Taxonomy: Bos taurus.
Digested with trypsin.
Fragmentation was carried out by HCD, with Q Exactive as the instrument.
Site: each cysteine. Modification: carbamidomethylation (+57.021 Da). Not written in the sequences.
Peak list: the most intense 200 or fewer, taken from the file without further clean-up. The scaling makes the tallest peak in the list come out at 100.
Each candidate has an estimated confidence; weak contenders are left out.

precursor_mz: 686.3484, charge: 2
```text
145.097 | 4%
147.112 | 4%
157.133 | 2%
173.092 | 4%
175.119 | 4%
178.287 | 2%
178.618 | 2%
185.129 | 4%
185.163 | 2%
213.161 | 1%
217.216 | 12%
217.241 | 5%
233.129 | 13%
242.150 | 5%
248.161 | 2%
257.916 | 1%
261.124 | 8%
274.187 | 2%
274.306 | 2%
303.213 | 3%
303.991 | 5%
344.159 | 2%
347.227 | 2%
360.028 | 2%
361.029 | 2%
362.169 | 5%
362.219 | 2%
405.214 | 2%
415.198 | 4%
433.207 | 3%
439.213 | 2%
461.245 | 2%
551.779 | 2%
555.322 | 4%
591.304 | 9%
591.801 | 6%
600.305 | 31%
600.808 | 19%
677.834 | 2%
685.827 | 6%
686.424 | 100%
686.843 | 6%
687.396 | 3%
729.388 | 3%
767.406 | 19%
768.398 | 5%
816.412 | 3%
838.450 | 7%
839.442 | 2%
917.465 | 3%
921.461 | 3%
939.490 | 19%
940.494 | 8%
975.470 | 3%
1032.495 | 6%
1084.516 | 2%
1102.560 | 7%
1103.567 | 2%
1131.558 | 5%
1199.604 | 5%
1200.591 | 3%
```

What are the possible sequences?
TAPYTAPDHASLK
ID confidence: confident, 99%

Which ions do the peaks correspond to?
600.305 (y11++), 600.808 (y11++ 13C), 939.490 (y9+), 767.406 (y7+), 233.129 (PY-CO internal), 591.304 (y11-H2O++), 940.494 (y9+ 13C), 261.124 (PY internal), 838.450 (y8+), 1102.560 (y10+), 591.801 (y11-H2O++ 13C), 362.169 (PYT internal), 242.150 (a3+), 1199.604 (y11+), 147.112 (y1+), 555.322 (y5+), 415.198 (b4-H2O+), 145.097 (a2+), 173.092 (b2+), 433.207 (b4+), 551.779 (y10++), 1103.567 (y10+ 13C), 347.227 (y3+), 405.214 (a4+), 677.834 (parent-NH3++), 461.245 (y9-H2O++), 344.159 (PYT-H2O internal)

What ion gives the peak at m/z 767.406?
The signal at m/z 767.406 corresponds to y7+, namely the last 7 residues (PDHASLK), charge 1+.

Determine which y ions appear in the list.
y1, y3, y5, y7, y8, y9, y10 and y11.

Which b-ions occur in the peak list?
b2 and b4.

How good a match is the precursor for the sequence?
m/z (calc) = 686.3488; error = -0.6 ppm.